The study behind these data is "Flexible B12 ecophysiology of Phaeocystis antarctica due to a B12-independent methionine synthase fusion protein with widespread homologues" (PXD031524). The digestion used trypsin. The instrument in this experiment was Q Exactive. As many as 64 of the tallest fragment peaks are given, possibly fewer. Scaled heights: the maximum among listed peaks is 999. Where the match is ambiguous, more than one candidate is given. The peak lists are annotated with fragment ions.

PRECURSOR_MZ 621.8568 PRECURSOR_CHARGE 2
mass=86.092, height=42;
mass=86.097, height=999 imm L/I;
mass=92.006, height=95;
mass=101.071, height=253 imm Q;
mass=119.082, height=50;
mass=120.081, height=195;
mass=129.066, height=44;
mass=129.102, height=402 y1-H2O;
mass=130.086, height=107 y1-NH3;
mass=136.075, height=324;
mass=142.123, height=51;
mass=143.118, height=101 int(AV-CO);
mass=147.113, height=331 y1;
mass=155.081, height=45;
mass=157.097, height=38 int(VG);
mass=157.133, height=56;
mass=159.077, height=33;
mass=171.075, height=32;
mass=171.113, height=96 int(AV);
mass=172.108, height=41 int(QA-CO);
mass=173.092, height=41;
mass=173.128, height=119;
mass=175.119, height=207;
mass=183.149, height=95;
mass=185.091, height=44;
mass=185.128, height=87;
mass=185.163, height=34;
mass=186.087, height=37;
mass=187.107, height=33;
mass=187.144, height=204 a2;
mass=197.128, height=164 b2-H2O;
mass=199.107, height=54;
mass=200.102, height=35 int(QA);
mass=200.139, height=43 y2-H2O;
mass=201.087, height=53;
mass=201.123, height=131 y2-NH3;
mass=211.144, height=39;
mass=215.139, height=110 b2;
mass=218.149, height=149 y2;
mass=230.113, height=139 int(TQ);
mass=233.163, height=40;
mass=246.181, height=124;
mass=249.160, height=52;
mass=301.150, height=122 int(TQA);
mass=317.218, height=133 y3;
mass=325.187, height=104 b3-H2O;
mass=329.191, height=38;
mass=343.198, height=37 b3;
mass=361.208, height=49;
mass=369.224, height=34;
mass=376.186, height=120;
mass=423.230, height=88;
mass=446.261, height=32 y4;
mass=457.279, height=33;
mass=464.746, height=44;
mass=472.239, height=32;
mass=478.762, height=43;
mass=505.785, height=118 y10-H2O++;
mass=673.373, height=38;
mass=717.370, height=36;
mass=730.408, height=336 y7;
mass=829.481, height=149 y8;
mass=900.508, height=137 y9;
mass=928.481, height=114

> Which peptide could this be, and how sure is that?
- ITQAVGNLEVAK (confidence 0.99)

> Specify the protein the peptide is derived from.
Band 7 domain-containing protein (PANT1444_LOCUS13006, A0A7S0HPH7), residues 292 to 303.

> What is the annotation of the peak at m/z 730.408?
The ion y7 gives the peak at m/z 730.408; it corresponds to the last 7 residues (GNLEVAK), charge 1+.